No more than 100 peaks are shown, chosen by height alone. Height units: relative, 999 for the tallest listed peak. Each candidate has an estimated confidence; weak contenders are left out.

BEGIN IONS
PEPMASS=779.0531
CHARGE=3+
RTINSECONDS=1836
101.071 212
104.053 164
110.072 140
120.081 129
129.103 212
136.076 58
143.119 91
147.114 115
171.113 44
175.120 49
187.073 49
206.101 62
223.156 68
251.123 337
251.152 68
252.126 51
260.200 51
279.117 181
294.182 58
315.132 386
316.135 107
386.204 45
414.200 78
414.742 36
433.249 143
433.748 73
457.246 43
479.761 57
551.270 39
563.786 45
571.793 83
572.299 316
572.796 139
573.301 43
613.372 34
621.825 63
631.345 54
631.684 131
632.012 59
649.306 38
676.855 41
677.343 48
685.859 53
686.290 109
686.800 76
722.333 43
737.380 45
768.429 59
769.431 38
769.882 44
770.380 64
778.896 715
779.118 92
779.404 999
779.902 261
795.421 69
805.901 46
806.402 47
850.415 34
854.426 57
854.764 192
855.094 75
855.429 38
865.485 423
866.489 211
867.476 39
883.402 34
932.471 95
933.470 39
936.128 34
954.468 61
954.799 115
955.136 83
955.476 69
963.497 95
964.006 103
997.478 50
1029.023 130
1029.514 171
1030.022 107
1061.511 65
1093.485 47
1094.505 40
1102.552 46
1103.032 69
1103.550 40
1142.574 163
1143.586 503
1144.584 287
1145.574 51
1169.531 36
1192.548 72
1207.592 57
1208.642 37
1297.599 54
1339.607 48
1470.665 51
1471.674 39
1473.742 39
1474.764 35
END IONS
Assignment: MFMTTLHHEGEGVPPTLYFK
How sure: near certain
PTMs: none; Calculated monoisotopic mass: 2334.1177 Da; Error: +8.5 ppm; Matched intensity: 30%; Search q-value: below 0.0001; Protein match: Carbonate dehydratase (C3Y92_15405, A0A4P6HMV4); Measured neutral mass: 2334.137 Da; Order taken from the database: T4-L6, H8-G12, P15-T16
Interpreted peaks: M immonium (104.053); H immonium (110.072); F immonium (120.081); y1-H2O (129.103); Y immonium (136.076); y1 (147.114); a2 (251.123); a2 13C (252.126); b2 (279.117); y2 (294.182); y7++ (433.249); y7++ 13C (433.748); y3 (457.246); b12++ (686.290); y13++ (737.380); y6 (768.429); y6 13C (769.431); y14++ (805.901); y14++ 13C (806.402); y7 (865.485); y7 13C (866.489); b16++ (883.402); y17-H2O++ (954.468); y17++ (963.497); y17++ 13C (964.006); y18++ (1029.023); y19++ (1102.552); b13 (1470.665); b13 13C (1471.674); y13 (1473.742)

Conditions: Conditions of this sample: material: cells; genotype: wild type; treatment: electron donor: methanol; dose: 20 mM; medium: sulfate basal medium with cobalt and vitamin B12; time: mid-exponential phase. Digestion: trypsin. Mass spectrometer Orbitrap Exploris 480, fragmentation HCD.